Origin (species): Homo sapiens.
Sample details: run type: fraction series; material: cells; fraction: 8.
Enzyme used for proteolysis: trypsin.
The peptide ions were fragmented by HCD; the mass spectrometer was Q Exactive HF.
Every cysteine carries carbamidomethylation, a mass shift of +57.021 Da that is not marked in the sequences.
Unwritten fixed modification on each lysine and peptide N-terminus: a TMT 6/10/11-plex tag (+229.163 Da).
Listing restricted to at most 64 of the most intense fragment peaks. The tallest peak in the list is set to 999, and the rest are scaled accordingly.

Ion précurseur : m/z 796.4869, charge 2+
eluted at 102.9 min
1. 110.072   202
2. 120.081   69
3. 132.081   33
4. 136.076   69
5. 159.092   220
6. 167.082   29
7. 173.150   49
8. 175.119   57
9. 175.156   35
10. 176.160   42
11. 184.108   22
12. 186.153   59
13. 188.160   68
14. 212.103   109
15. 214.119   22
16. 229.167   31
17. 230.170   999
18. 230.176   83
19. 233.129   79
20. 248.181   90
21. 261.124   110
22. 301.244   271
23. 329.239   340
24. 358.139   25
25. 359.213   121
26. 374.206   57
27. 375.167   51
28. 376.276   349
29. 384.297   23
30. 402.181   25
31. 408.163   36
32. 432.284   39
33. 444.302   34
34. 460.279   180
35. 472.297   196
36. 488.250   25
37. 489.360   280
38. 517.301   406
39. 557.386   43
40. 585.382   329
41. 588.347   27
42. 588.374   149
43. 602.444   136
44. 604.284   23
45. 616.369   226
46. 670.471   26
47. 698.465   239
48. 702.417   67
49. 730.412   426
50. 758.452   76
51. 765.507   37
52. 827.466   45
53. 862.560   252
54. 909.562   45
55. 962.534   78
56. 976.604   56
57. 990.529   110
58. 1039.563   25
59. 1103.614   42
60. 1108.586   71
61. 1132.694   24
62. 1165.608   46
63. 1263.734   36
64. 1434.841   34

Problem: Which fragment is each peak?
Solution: [(136.076, "immonium Y"), (184.108, "int NP-CO"), (212.103, "int NP"), (214.119, "int VN"), (230.170, "tag ion"), (233.129, "int PY-CO"), (261.124, "int PY"), (301.244, "a1"), (329.239, "b1"), (374.206, "int PYI"), (375.167, "int NPY"), (376.276, "y1"), (402.181, "int MGVN"), (432.284, "a2"), (460.279, "b2"), (488.250, "int NPYI"), (489.360, "y2"), (517.301, "b3"), (588.374, "a4"), (602.444, "y3"), (616.369, "b4"), (702.417, "a5"), (730.412, "b5"), (765.507, "y4"), (827.466, "b6"), (862.560, "y5"), (962.534, "a7"), (976.604, "y6"), (990.529, "b7"), (1103.614, "b8"), (1132.694, "y8"), (1263.734, "y9")]

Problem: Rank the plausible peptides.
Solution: VMGVNPYILK (99%)